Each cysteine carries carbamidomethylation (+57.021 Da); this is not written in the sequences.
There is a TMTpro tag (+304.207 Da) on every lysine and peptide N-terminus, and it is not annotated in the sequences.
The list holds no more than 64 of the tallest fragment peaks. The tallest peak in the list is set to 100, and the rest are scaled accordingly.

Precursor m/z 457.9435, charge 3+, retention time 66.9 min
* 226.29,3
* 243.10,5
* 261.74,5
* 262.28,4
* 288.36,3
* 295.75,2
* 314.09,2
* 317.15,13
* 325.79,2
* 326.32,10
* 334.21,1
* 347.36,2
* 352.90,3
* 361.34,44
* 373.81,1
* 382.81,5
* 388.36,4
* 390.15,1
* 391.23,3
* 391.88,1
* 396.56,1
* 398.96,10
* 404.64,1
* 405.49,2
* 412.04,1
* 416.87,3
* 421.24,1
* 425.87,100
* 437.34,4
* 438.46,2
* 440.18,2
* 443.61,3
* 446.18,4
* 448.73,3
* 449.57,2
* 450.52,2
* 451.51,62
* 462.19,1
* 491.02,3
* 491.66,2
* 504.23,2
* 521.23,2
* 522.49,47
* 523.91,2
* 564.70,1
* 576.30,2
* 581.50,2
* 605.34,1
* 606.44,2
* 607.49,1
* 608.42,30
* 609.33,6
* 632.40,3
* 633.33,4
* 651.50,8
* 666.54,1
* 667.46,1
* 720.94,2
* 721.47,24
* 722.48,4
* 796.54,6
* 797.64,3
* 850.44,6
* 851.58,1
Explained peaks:
- y1++, 226.29
- y2++, 261.74
- y3++, 326.32
- b4++, 361.34
- y4++, 382.81
- b5-H2O++, 416.87
- b5++, 425.87
- y1, 451.51
- y2, 522.49
- b3, 608.42
- b3 isotope, 609.33
- y3, 651.50
- b4, 721.47
- b4 isotope, 722.48
- b5, 850.44
- b5 isotope, 851.58
Peptide: MTALEAK [high]
Elemental formula: C48[13C]14H108N10[15N]4O17S | Intensity explained: 74% | Bond coverage: 4 of 6 | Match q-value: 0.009 | Protein match: Lupus La protein homolog (Ssb, P32067) | Position in protein: 10-16 | Neutral mass: 1370.809 Da

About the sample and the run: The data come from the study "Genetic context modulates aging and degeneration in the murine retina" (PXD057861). Biological source: Mus musculus. Conditions of this sample: material: retina; mixed conditions: nine mouse strains at 4, 12 and 18 months, both sexes, plus pooled carrier channel. Protease used: trypsin. MS instrument: Orbitrap Eclipse | fragmentation: CID. Fragment tolerance: 0.5 m/z.